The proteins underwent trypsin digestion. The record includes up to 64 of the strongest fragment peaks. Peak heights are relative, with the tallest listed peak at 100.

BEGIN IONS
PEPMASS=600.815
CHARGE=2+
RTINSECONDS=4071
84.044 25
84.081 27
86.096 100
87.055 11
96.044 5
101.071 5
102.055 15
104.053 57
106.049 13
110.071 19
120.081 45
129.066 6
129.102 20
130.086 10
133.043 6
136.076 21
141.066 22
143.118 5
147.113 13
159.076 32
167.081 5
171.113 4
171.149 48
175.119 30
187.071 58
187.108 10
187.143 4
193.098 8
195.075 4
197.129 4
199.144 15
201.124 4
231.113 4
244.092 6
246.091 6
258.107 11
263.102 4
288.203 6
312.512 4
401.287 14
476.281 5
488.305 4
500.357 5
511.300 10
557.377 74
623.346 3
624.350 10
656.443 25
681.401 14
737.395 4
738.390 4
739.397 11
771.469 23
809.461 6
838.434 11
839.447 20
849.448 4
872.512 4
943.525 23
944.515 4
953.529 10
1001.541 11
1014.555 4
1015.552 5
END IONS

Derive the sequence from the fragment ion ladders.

Precursor neutral mass is 1199.615 Da (m/z 600.815, charge state 2+).

From the C-terminus, the y series, with water plus one proton (19.018) as its origin:
y1 175.119: +156.101 = R
y2 288.203: +113.084 = L/I
y3 401.287: +113.084 = L/I
y4 500.357: +99.070 = V
y5 557.377: +57.020 = G
y6 656.443: +99.066 = V
y7 771.469: +115.026 = a gap consistent with D
y9 943.525: +172.056 = a gap that fits D + G (order open)
y10 1014.555: +71.030 = A
Delta (MH+ - last y): 186.07 = a gap that fits W, or A + D, or E + G (order open)

From the N-terminus, the b series, with one proton (1.007) as its origin:
b 187.071: +186.064 = a gap that fits W, or A + D, or E + G (order open)
b 258.107: +71.036 = A

Reading, N- to C-terminus: [186.064]A[172.056][115.026]VGVLLR (unresolved stretches are given as masses). Any L could be I.

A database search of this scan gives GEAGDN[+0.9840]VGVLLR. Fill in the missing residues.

186.064 = GE (calculated 186.064)
172.056 = GD (calculated 172.048)
115.026 = N[+0.9840] (calculated 115.027)
Peptide mass: 1199.615 Da (calculated).

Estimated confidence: 99%
Explained peaks: 86.096 imm L/I; 557.377 y5; 187.071 b2; 159.076 a2; 175.119 y1; 656.443 y6; 84.044 imm E-H2O; 771.469 y7; 943.525 y9; 102.055 imm E; 401.287 y3; 258.107 b3; 288.203 y2; 244.092 internal AGD; 129.066 internal AG; 101.071 internal AG-CO; 500.357 y4; 1014.555 y10